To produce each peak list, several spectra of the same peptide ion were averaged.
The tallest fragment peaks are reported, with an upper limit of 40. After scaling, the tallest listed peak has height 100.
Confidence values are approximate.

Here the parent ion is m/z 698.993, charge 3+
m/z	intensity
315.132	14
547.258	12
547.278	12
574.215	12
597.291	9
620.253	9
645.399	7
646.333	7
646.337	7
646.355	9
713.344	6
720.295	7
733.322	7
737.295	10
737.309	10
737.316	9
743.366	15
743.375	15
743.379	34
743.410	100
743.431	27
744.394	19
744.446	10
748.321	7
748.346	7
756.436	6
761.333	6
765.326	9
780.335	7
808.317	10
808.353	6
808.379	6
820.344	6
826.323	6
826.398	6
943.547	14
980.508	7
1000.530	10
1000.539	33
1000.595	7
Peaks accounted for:
547.278 y5
646.337 y6
743.379 y7
943.547 y9
1000.530 y10
315.132 b3
574.215 b5
737.295 b6
808.317 b7
780.335 a7
597.291 int(PVAAEE)
744.394 y7+i
Best candidate: ANEMQYAASEGSLPVAAEEK
How sure: probable, 90%
Alternatives: none close
Mods: none
Chemical formula: C88H139N23O34S
Share of listed intensity explained: 30%
Order not fixed by the main ion series: A1-E3, M4-Q5, A8-E10, S12-L13, A16-K20

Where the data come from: Sample source (organism): Zea mays. Fragmentation used: CID.